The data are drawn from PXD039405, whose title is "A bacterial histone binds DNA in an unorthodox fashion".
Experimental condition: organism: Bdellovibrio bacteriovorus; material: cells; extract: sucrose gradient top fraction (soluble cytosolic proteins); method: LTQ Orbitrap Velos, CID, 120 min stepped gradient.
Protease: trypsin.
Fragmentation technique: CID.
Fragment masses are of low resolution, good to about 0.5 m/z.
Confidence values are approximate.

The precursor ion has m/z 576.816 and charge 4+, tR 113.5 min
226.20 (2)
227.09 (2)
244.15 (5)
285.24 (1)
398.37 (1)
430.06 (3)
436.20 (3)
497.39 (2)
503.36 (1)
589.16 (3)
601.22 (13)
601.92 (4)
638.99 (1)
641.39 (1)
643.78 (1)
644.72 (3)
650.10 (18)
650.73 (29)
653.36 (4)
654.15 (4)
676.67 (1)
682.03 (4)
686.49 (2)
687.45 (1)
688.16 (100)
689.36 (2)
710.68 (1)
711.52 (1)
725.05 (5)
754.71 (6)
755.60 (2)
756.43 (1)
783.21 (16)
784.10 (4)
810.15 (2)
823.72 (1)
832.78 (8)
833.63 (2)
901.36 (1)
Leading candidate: DQIFHVGSDEKPQHLLSLLK
Est. probability: 99%
Mods: none
Chemical formula: C104H166N28O31
Share of listed intensity explained: 67%
Cleavages seen: 8 of 19
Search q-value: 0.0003
Order taken from the database: D1-Q2, S8-D9, K11-K20
Interpreted peaks: 244.15: b2 | 436.20: y11^3 | 589.16: y10^2 | 601.22: y16^3 | 650.10: y17^3 | 653.36: y11^2 | 688.16: y18^3 | 754.71: y13^2 | 783.21: y14^2 | 832.78: y15^2